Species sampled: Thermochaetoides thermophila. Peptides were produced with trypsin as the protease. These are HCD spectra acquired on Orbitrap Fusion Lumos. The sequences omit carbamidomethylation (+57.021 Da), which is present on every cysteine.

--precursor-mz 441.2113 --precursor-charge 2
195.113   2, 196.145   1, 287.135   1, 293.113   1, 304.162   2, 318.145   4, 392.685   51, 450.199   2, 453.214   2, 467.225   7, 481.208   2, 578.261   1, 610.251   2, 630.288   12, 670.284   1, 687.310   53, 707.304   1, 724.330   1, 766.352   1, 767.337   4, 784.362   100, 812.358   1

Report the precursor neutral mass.
Result 880.408 Da; calc: (m/z − 1.00728) × 2.

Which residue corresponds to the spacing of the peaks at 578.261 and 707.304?
Subtraction gives 129.043, which matches the residue mass of glutamate (E) (129.043).

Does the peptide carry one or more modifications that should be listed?
The answer is no.

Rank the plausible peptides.
PPGYYER
Match probability: 99%
Next best: -

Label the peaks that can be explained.
y2 304.162 | y3 467.225 | y4 630.288 | y5 687.310 | y6 784.362 | y6 2+ 392.685 | b2 195.113 | b5 578.261 | b6 707.304 | y2-NH3 287.135 | y3-NH3 450.199 | y5-NH3 670.284 | y6-H2O 766.352 | y6-NH3 767.337 | internal YE 293.113 | internal PGY 318.145 | internal PGYY 481.208 | internal PGYYE 610.251